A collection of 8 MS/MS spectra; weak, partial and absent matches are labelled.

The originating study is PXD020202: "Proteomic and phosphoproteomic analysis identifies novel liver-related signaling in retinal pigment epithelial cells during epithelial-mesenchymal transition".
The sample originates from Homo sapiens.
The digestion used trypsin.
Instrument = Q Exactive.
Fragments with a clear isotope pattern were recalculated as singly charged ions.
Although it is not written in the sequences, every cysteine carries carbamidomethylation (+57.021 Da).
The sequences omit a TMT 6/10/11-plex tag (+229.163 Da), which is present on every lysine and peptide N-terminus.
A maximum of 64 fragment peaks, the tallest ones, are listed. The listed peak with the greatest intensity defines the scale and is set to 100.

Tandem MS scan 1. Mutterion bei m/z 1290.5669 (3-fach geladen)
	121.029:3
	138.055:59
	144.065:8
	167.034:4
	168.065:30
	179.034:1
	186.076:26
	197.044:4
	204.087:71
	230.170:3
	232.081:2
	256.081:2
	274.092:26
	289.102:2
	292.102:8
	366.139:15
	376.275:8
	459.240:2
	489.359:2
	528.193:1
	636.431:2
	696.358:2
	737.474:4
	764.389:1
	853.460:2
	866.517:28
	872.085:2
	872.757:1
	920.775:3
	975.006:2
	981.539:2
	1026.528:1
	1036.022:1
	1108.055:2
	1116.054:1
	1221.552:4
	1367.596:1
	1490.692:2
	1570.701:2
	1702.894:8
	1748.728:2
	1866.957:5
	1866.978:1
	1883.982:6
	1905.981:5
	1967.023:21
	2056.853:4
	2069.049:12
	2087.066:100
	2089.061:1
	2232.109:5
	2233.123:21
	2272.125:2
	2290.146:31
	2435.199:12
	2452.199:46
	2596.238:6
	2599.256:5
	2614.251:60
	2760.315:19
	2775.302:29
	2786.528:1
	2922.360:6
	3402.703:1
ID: NDRN(HexNAc3Hex4Fuc1NeuAc2)SSDETFLK
Match probability: 0.90
Modified residues: an N-glycan of composition HexNAc3Hex4Fuc1NeuAc2 on N4
Cleavages seen: 7 of 11
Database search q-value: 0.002
Peak identities: {"138.055": "HexNAc fragment", "144.065": "HexNAc fragment", "168.065": "HexNAc-2H2O", "186.076": "HexNAc-H2O", "204.087": "HexNAc", "230.170": "tag ion", "274.092": "NeuAc-H2O", "292.102": "NeuAc", "366.139": "HexHexNAc", "376.275": "y(1)", "459.240": "b(2)", "489.359": "y(2)", "528.193": "Hex2HexNAc", "636.431": "y(3)", "696.358": "Y1^3", "737.474": "y(4)", "866.517": "y(5)", "872.085": "Y4^3", "981.539": "y(6)", "1490.692": "b(11)-H2O", "1883.982": "Y0", "2087.066": "Y1", "2233.123": "Y1+Fuc", "2290.146": "Y2", "2452.199": "Y3", "2614.251": "Y4"}

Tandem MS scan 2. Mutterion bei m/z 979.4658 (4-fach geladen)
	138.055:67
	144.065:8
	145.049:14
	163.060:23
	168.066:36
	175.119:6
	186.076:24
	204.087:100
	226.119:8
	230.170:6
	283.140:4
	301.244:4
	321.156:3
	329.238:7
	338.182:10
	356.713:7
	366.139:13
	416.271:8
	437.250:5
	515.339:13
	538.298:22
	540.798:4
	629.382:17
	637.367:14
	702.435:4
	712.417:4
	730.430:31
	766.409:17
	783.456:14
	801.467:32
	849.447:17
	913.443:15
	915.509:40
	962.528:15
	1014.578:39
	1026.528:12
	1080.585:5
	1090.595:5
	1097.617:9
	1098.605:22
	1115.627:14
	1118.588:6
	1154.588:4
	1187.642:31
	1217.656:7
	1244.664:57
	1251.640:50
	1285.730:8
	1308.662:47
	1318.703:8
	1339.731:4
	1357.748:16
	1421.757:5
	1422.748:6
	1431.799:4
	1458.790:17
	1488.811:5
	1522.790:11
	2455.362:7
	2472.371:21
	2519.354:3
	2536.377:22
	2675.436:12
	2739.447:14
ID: VSVNTAN(HexNAc2Hex6)VTLGPQLM(ox)EVTVYR
Match probability: 0.90
Modified residues: an N-glycan of composition HexNAc2Hex6 on N7 and oxidation on M15
Cleavages seen: 20 of 20
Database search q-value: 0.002
Peak identities: {"138.055": "HexNAc fragment", "144.065": "HexNAc fragment", "168.066": "HexNAc-2H2O", "175.119": "y(1)", "186.076": "HexNAc-H2O", "204.087": "HexNAc", "226.119": "PQ internal", "230.170": "tag ion", "283.140": "GPQ internal", "301.244": "a(1)", "321.156": "y(2)-NH3", "329.238": "b(1)", "338.182": "y(2)", "366.139": "HexHexNAc", "416.271": "b(2)", "437.250": "y(3)", "515.339": "b(3)", "538.298": "y(4)", "629.382": "b(4)", "637.367": "y(5)", "702.435": "a(5)", "712.417": "b(5)-H2O", "730.430": "b(5)", "766.409": "y(6)", "783.456": "b(6)-H2O", "801.467": "b(6)", "849.447": "y(7)-CH4SO", "913.443": "y(7)", "915.509": "b(7)", "962.528": "y(8)-CH4SO", "1014.578": "b(8)", "1026.528": "y(8)", "1090.595": "y(9)-CH4SO", "1097.617": "b(9)-H2O", "1098.605": "b(9)-NH3", "1115.627": "b(9)", "1154.588": "y(9)", "1187.642": "y(10)-CH4SO", "1244.664": "y(11)-CH4SO", "1251.640": "y(10)", "1285.730": "b(11)", "1308.662": "y(11)", "1357.748": "y(12)-CH4SO", "1421.757": "y(12)", "1458.790": "y(13)-CH4SO", "1522.790": "y(13)", "2536.377": "Y0", "2739.447": "Y1"}

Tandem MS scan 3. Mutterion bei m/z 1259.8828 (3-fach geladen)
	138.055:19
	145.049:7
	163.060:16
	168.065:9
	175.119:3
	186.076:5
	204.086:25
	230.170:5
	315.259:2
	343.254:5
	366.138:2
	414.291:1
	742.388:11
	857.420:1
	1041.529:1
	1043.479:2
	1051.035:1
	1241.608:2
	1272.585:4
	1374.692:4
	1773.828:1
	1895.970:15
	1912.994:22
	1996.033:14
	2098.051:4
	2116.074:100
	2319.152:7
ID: LAN(HexNAc2Hex9)LTQGEDQYYLR
Match probability: 0.90
Modified residues: an N-glycan of composition HexNAc2Hex9 on N3
Cleavages seen: 7 of 13
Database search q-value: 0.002
Peak identities: {"138.055": "HexNAc fragment", "168.065": "HexNAc-2H2O", "175.119": "y(1)", "186.076": "HexNAc-H2O", "204.086": "HexNAc", "230.170": "tag ion", "315.259": "a(1)", "343.254": "b(1)", "366.138": "HexHexNAc", "414.291": "b(2)", "742.388": "y(5)", "857.420": "y(6)", "1043.479": "y(8)", "1272.585": "y(10)", "1912.994": "Y0", "2116.074": "Y1", "2319.152": "Y2"}

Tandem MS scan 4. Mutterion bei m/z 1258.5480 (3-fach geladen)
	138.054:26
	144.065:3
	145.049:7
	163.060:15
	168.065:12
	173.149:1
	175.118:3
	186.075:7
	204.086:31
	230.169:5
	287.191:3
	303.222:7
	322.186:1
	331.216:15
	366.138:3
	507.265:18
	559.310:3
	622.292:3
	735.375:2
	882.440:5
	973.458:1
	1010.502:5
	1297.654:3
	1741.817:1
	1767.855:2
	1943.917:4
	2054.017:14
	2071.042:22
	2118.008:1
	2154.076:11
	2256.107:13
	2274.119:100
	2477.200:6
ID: TPMTN(HexNAc2Hex8)SSIQFLDNAFR
Match probability: 0.90
Modified residues: an N-glycan of composition HexNAc2Hex8 on N5
Cleavages seen: 10 of 15
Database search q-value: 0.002
Peak identities: {"138.054": "HexNAc fragment", "144.065": "HexNAc fragment", "168.065": "HexNAc-2H2O", "175.118": "y(1)", "186.075": "HexNAc-H2O", "204.086": "HexNAc", "230.169": "tag ion", "303.222": "a(1)", "322.186": "y(2)", "331.216": "b(1)", "366.138": "HexHexNAc", "507.265": "y(4)", "559.310": "b(3)", "622.292": "y(5)", "735.375": "y(6)", "882.440": "y(7)", "1010.502": "y(8)", "1297.654": "y(11)", "2071.042": "Y0", "2274.119": "Y1", "2477.200": "Y2"}

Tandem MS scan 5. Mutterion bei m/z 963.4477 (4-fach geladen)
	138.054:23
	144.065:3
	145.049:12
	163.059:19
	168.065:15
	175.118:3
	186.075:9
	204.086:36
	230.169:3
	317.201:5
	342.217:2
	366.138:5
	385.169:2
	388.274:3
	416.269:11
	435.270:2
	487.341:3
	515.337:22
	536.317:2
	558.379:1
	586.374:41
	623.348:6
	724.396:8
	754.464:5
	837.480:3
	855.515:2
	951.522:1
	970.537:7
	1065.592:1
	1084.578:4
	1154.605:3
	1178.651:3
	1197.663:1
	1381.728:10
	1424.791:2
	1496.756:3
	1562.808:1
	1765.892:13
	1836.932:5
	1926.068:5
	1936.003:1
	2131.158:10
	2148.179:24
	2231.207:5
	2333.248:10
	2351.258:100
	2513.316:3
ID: SVVAPATDGGLN(HexNAc2Hex8)LTSTFLR
Match probability: 0.90
Modified residues: an N-glycan of composition HexNAc2Hex8 on N12
Cleavages seen: 15 of 18
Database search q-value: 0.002
Peak identities: {"138.054": "HexNAc fragment", "144.065": "HexNAc fragment", "168.065": "HexNAc-2H2O", "175.118": "y(1)", "186.075": "HexNAc-H2O", "204.086": "HexNAc", "230.169": "tag ion", "317.201": "b(1)", "366.138": "HexHexNAc", "385.169": "PATD internal", "388.274": "a(2)", "416.269": "b(2)", "435.270": "y(3)", "487.341": "a(3)", "515.337": "b(3)", "536.317": "y(4)", "558.379": "a(4)", "586.374": "b(4)", "623.348": "y(5)", "724.396": "y(6)", "754.464": "b(6)", "837.480": "y(7)", "855.515": "b(7)", "951.522": "y(8)", "970.537": "b(8)", "1084.578": "b(10)", "1178.651": "y(11)", "1197.663": "b(11)", "1424.791": "b(13)", "1562.808": "y(15)", "2148.179": "Y0", "2351.258": "Y1"}

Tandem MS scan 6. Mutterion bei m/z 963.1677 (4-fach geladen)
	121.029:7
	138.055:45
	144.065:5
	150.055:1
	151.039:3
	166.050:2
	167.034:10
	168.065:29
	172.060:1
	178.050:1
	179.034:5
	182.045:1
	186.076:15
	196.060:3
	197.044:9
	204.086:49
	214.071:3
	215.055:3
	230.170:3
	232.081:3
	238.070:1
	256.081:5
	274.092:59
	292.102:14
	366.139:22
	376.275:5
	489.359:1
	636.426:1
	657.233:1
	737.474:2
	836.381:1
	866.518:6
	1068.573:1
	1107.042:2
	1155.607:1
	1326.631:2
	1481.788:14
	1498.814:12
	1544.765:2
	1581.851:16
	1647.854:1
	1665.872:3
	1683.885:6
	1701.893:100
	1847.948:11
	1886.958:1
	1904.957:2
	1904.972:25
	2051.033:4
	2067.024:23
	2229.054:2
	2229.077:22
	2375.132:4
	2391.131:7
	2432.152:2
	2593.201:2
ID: N(HexNAc4Hex5Fuc1NeuAc2)SSDETFLK
Match probability: 0.90
Modified residues: an N-glycan of composition HexNAc4Hex5Fuc1NeuAc2 on N1
Cleavages seen: 7 of 8
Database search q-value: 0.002
Peak identities: {"138.055": "HexNAc fragment", "144.065": "HexNAc fragment", "168.065": "HexNAc-2H2O", "186.076": "HexNAc-H2O", "204.086": "HexNAc", "230.170": "tag ion", "274.092": "NeuAc-H2O", "292.102": "NeuAc", "366.139": "HexHexNAc", "376.275": "y(1)", "489.359": "y(2)", "636.426": "y(3)", "657.233": "HexHexNAcNeuAc", "737.474": "y(4)", "866.518": "y(5)", "1068.573": "y(7)", "1155.607": "y(8)", "1498.814": "Y0", "1701.893": "Y1", "1847.948": "Y1+Fuc", "1904.972": "Y2", "2051.033": "Y2+Fuc", "2067.024": "Y3", "2229.077": "Y4", "2391.131": "Y5"}

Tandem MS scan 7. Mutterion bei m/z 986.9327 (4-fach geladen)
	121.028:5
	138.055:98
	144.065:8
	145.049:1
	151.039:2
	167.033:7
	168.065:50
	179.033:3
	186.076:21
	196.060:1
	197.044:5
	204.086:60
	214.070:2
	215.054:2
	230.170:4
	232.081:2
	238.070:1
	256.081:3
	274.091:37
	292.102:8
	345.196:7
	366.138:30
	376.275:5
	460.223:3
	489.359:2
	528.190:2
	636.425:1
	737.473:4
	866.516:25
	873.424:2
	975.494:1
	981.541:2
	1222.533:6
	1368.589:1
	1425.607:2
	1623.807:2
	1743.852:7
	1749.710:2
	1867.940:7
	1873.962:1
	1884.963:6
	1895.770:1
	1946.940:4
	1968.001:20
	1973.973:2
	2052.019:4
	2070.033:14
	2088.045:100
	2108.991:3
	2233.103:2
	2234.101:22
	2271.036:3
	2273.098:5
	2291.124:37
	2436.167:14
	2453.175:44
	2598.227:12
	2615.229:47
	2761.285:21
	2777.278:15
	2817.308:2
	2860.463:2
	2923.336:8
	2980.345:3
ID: unassigned

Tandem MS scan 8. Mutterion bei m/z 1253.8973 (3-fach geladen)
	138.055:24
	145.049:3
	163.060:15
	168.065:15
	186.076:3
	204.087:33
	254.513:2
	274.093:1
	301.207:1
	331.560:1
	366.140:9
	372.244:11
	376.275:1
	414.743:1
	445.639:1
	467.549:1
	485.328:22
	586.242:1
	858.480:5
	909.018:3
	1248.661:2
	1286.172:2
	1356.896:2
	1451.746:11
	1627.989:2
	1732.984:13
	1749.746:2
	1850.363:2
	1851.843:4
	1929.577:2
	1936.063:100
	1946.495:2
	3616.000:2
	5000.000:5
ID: AAIPSALDTN(HexNAc2Hex10)SSK
Match probability: 0.90
Modified residues: an N-glycan of composition HexNAc2Hex10 on N10
Cleavages seen: 4 of 12
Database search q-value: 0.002
Peak identities: {"138.055": "HexNAc fragment", "168.065": "HexNAc-2H2O", "186.076": "HexNAc-H2O", "204.087": "HexNAc", "301.207": "b(1)", "366.140": "HexHexNAc", "372.244": "b(2)", "376.275": "y(1)", "485.328": "b(3)", "1248.661": "y(10)", "1732.984": "Y0", "1936.063": "Y1"}